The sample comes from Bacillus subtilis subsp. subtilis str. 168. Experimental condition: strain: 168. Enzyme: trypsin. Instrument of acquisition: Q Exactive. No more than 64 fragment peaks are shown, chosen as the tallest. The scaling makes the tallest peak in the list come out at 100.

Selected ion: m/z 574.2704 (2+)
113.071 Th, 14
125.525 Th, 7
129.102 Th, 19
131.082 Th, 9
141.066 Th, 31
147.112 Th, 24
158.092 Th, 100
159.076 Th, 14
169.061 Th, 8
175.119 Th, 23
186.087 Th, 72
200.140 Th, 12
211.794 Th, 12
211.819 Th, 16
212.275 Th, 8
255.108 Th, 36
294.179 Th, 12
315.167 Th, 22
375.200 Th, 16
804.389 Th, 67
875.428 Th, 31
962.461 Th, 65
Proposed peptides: {"NASAGGSLDAER": 0.90}
Precursor error: -0.2 ppm
Explained intensity: 80%
Protein's organism: Bacillus subtilis
Neutral mass: 1146.526 Da
Stretches of unproven order: N1-A2, G5-D9, A10-E11
Peak identities:
y1 175.119
y3 375.200
y8 804.389
y9 875.428
y10 962.461
b2 186.087
b2-NH3 169.061
b3-H2O 255.108
a2 158.092
internal-AS-CO 131.082
internal-AS-H2O 141.066
internal-AS 159.076
internal-GGSL 315.167